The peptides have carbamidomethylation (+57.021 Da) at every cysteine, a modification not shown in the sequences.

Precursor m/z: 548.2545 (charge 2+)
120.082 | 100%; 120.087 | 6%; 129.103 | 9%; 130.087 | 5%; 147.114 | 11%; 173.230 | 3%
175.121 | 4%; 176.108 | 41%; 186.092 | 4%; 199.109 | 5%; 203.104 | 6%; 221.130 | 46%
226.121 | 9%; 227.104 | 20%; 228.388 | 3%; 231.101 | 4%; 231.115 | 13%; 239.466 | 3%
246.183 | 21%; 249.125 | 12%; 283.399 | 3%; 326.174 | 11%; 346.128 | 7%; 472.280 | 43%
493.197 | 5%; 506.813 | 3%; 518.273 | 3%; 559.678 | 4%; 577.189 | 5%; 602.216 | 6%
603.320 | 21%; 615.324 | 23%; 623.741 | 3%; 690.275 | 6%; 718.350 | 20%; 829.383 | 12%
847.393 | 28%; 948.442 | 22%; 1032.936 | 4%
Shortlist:
  FTEDMPEVK, very strong
PTMs: none | Chemical formula: C48H74N10O17S | Calculated monoisotopic mass: 1094.4954 Da | Error: -0.9 ppm | Explained intensity: 76% | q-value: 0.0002 | Source protein: Protein lap4 isoform X1 (LOC113496801, A0A7E5VUW9) | Residues: 483-491 | Species: Trichoplusia ni | Residues whose order the peaks leave open: P6-E7
Peak labels: 147.114: y1, 246.183: y2, 472.280: y4, 603.320: y5, 718.350: y6, 847.393: y7, 948.442: y8, 249.125: b2, 493.197: b4, 129.103: y1-H2O, 130.087: y1-NH3, 829.383: y7-H2O, 231.115: b2-H2O, 221.130: a2, 199.109: int. PE-CO, 203.104: int. TE-CO, 227.104: int. PE, 231.101: int. TE, 326.174: int. PEV, 346.128: int. TED, 120.082: imm. F

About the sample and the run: Sampled organism(s): Trichoplusia ni. The sample: strain: High Five cells; material: purified recombinant human UBR4/KCMF1/CALM1 complex with copurified insect proteins; extract: HisTrap affinity and size-exclusion purification. The protein sample was treated with trypsin for digestion. Instrument used: Orbitrap Exploris 480. Fragmentation used: HCD.